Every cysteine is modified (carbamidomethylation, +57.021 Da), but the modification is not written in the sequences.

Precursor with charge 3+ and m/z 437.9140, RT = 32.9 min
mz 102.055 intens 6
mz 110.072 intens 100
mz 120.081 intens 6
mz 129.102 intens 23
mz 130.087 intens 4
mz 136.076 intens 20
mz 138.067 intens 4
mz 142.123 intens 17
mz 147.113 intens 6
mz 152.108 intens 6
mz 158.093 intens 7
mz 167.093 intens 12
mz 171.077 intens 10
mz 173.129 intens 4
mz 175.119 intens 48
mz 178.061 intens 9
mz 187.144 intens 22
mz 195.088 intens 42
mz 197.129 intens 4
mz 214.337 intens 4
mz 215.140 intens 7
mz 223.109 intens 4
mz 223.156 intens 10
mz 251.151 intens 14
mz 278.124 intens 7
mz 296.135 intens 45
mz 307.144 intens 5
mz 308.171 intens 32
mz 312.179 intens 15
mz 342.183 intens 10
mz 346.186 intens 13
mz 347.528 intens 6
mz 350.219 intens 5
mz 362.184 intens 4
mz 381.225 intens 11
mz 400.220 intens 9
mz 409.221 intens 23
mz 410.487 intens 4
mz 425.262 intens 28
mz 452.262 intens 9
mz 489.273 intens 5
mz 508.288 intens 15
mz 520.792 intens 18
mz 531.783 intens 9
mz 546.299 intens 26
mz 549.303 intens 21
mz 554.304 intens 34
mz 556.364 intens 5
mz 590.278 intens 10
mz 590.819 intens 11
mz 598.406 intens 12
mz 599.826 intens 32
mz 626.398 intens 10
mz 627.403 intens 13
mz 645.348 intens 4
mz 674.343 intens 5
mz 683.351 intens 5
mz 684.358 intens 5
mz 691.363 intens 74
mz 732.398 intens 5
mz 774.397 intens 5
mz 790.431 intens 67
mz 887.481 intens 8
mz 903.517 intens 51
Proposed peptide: ITGHLVHELHR
Certainty: 0.99
Mods: none | Formula: C58H94N20O15 | Calculated mass: 1310.7208 Da | Intensity explained: 75% | Backbone bonds with an ion: 10 of 10 | Protein: Mitochondrial 3-ketoacyl-coa thiolase (DPMN_008950, A0A9D4N0A8) | Location: 364-374 | Precursor neutral mass: 1310.720 Da | Residues the ladder does not order: none
Fragment annotation: immonium E = 102.06 | immonium H = 110.07 | y1-NH3 = 158.09 | internal-GH-CO = 167.09 | y1 = 175.12 | a2 = 187.14 | internal-GH = 195.09 | b2-H2O = 197.13 | b2 = 215.14 | internal-HL-CO = 223.16 | internal-HL = 251.15 | internal-TGH-H2O = 278.12 | internal-TGH = 296.14 | internal-GHL = 308.17 | y2 = 312.18 | y5++ = 346.19 | y8+++ = 347.53 | internal-HLV = 350.22 | a4 = 381.23 | y10+++ = 400.22 | b4 = 409.22 | y3 = 425.26 | y7++ = 452.26 | y8++ = 520.79 | y9++ = 549.30 | y4 = 554.30 | y10-H2O++ = 590.82 | y10++ = 599.83 | y5-NH3 = 674.34 | y5 = 691.36 | y6 = 790.43 | b8 = 887.48 | y7 = 903.52

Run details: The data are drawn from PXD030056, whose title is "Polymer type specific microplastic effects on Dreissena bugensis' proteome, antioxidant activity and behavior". The sample was prepared from Dreissena rostriformis bugensis. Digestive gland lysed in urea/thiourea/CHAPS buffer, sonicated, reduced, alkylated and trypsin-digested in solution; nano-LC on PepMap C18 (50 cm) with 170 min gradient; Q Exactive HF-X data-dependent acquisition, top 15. Recorded for this sample: material: digestive gland. Proteins were subjected to digestion with trypsin. Instrument = Q Exactive HF-X.